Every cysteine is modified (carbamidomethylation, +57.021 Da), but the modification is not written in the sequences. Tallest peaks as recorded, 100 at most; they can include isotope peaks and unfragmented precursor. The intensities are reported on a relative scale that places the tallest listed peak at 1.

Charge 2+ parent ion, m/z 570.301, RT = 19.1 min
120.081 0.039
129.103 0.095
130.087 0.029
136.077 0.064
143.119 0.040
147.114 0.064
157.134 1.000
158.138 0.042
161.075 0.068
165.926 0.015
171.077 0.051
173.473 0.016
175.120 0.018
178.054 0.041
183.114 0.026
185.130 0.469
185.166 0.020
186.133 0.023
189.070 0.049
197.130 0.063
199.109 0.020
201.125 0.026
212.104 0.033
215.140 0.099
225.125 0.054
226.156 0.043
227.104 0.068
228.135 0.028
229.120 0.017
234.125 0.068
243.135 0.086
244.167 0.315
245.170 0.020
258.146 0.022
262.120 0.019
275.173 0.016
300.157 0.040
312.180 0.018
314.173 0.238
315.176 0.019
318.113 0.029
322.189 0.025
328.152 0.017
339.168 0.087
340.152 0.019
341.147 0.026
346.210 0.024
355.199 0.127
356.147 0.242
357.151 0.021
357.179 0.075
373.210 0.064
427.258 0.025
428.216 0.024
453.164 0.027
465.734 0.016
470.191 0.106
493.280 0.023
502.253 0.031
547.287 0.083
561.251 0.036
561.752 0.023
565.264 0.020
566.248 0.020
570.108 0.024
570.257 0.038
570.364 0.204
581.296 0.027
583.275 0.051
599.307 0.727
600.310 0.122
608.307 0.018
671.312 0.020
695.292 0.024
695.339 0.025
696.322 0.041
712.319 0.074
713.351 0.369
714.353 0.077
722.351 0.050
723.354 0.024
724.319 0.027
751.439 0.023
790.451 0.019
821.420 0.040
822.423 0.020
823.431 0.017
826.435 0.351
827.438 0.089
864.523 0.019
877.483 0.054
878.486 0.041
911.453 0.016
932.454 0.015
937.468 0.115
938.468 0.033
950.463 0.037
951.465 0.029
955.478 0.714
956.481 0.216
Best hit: AIELNPEEPK [99%]
Mods: none | Matched intensity: 76% | Bonds covered: 8 of 9 | Protein: Uncharacterized protein (KsCSTR_24740, Q1Q410) | Residues: 84-93 | Observed mass: 1138.587 Da | Order taken from the database: A1-I2
Peak assignments:
157.134 → a2
599.307 → y5
955.478 → y8
185.130 → b2
713.351 → y6
826.435 → y7
244.167 → y2
356.147 → int. PEE
314.173 → b3
956.481 → y8 isotope
355.199 → y3-H2O
600.310 → y5 isotope
937.468 → y8-H2O
470.191 → int. NPEE
215.140 → int. IE-CO
129.103 → y1-H2O
827.438 → y7 isotope
243.135 → int. IE
714.353 → y6 isotope
357.179 → y6 2+
227.104 → int. PE
147.114 → y1
373.210 → y3
225.125 → int. IE-H2O
226.156 → y2-H2O
158.138 → a2 isotope
696.322 → y6-NH3
300.157 → y5 2+
212.104 → int. NP
938.468 → y8-H2O isotope
502.253 → y4
130.087 → y1-NH3
228.135 → int. LN
581.296 → y5-H2O
341.147 → int. NPE
695.339 → y6-H2O
427.258 → b4
186.133 → b2 isotope
357.151 → int. PEE isotope
245.170 → y2 isotope
199.109 → int. PE-CO
315.176 → b3 isotope

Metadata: The sample under study is from Candidatus Kuenenia stuttgartensis. The sample: run type: fraction series; strain: CSTR1; material: cell extract; extract: size exclusion fraction F3 (0.5 mL); fraction: F3. Protein digestion was performed with trypsin. Instrument and fragmentation method: Orbitrap Fusion, HCD.